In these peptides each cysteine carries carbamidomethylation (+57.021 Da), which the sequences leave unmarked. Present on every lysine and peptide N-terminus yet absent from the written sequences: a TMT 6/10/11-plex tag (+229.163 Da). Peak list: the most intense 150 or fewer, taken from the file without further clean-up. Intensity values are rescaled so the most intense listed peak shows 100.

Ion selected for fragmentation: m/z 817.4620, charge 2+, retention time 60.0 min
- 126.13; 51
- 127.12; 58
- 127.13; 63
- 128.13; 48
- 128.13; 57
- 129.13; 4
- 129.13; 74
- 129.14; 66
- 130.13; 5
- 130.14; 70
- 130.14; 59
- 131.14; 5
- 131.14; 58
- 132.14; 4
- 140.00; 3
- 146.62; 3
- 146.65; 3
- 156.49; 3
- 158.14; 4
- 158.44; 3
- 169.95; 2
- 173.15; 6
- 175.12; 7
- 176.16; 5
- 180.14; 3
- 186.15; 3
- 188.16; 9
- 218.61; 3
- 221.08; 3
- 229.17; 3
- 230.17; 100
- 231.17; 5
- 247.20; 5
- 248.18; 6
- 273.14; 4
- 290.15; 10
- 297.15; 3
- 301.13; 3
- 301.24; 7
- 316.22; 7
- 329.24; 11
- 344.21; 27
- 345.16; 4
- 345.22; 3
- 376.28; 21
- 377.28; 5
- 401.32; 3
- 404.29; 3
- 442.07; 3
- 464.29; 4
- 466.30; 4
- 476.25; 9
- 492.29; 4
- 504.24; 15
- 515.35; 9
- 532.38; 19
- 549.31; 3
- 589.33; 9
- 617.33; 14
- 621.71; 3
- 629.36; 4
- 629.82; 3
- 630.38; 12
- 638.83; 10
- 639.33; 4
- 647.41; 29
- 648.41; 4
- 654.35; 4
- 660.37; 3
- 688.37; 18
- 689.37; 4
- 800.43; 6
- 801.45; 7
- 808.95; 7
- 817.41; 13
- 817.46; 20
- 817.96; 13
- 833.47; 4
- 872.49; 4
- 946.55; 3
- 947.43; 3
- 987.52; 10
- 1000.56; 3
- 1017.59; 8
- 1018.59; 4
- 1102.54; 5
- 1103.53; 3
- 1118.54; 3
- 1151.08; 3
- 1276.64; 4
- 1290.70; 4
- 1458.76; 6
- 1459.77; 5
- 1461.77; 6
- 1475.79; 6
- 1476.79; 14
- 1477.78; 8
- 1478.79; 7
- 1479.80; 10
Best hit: NCLALADDRK
P(correct): 99%
Modifications: only the fixed ones
Formula: C63[13C]8H122N18[15N]2O21S
Error: +4.4 ppm
Bond coverage: 9 of 9
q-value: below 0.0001
Protein's organism: Mus musculus
Neutral mass: 1632.909 Da
Interpreted peaks: 126.13 tag reporter, 127.12 tag reporter, 127.13 tag reporter, 128.13 tag reporter, 128.13 tag reporter, 129.13 tag reporter, 129.13 tag reporter, 129.14 tag reporter, 130.13 tag reporter, 130.14 tag reporter, 130.14 tag reporter, 131.14 tag reporter, 131.14 tag reporter, 132.14 tag reporter M+1, 230.17 intact tag, 231.17 intact tag M+1, 316.22 a1, 344.21 b1, 345.16 internal-CLA, 345.22 b1 M+1, 376.28 y1, 377.28 y1 M+1, 476.25 a2, 504.24 b2, 515.35 y2-NH3, 532.38 y2, 589.33 a3, 617.33 b3, 630.38 y3-NH3, 647.41 y3, 648.41 y3 M+1, 660.37 a4, 688.37 b4, 689.37 b4 M+1, 801.45 b5, 808.95 precursor-NH3++, 817.46 precursor++, 817.96 precursor++ M+1, 833.47 y5, 872.49 b6, 946.55 y6, 987.52 b7, 1000.56 y7-NH3, 1017.59 y7, 1018.59 y7 M+1, 1102.54 b8, 1103.53 b8 M+1, 1290.70 y9

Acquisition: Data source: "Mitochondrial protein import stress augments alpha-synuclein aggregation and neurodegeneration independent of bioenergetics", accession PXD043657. This sample is of Mus musculus origin. Sample conditions: material: spinal cord, Triton X-100 insoluble fraction; extract: 0.5% Triton X-100 insoluble fraction. Digestion: trypsin. Which instrument? Orbitrap Fusion Lumos.